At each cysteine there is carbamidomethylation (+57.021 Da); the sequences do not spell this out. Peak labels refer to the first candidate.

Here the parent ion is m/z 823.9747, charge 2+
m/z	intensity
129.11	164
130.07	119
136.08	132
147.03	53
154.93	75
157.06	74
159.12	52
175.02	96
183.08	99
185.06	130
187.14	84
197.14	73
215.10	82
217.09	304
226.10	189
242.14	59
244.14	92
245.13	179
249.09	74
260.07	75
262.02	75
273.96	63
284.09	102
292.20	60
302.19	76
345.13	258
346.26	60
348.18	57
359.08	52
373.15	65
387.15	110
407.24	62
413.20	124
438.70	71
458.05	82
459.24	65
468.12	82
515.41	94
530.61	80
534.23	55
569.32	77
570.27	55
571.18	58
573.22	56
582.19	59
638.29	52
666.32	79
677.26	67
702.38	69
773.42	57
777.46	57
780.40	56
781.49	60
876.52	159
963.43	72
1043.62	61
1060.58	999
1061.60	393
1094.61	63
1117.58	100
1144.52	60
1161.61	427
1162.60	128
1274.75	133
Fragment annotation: 175.02 (y1 +R) | 359.08 (y3 +AL) | 876.52 (y8) | 438.70 (y8++) | 1060.58 (y10 +PS) | 1161.61 (y11 +T) | 1274.75 (y12 +L) | 129.11 (b2 +AG) | 226.10 (b3 +P) | 373.15 (b4 +F) | 157.06 (y1-H2O) | 1043.62 (y10-NH3) | 1144.52 (y11-NH3) | 702.38 (y13-H2O++) | 468.12 (b5-H2O) | 569.32 (b6-H2O) | 345.13 (a4) | 1061.60 (y10 isotope) | 1162.60 (y11 isotope)
Suggested sequence: AGPFLTPSPLHAVALR (99%)
Mods: none | Formula: C77H123N21O19 | Theoretical neutral mass: 1645.9304 Da | Explained intensity: 49% | Cleavages seen: 8 of 15 | Protein's organism: Rattus norvegicus | Neutral mass: 1645.935 Da

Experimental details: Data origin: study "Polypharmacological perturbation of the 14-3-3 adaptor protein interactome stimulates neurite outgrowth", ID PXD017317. The sample material stems from Rattus norvegicus. Digestion: trypsin. MS instrument: Orbitrap Fusion. Fragment m/z values are accurate only to about 0.5.